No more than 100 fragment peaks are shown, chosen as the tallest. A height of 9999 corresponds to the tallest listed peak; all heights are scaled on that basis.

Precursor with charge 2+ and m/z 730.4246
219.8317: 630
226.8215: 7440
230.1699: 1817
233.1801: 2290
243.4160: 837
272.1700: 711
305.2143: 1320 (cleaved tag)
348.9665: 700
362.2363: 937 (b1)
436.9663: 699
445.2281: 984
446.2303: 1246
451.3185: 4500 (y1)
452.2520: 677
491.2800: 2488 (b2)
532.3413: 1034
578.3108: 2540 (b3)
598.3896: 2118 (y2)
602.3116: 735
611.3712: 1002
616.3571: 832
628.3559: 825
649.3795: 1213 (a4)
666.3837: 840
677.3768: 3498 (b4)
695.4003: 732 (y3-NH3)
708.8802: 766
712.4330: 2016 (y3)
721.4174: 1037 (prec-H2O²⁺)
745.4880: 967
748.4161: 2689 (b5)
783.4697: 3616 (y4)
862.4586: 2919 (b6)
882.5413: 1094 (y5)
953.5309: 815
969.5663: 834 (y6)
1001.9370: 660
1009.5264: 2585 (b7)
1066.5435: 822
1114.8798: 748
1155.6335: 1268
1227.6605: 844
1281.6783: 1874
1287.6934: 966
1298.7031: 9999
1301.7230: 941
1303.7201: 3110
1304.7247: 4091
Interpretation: (+304.21)-GESVANFK(+304.21)
Match confidence: 99%
Mods: a TMTpro tag on the N-terminus and a TMTpro tag on K8; Calculated mass: 1458.8328 Da; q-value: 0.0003; From protein: 23S rRNA methyltransferase (Bd1632, Q6MMJ6); Neutral mass: 1458.835 Da; Order taken from the database: none

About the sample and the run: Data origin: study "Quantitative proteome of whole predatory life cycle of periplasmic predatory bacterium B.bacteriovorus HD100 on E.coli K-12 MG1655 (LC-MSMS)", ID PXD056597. Taxon: Bdellovibrio bacteriovorus HD100. The sample: strain: HD100 and K-12 MG1655; material: cell pellet; genotype: wild type; medium: Ca/HEPES buffer. Peptides were produced with trypsin as the protease. Acquired on Orbitrap Fusion Lumos.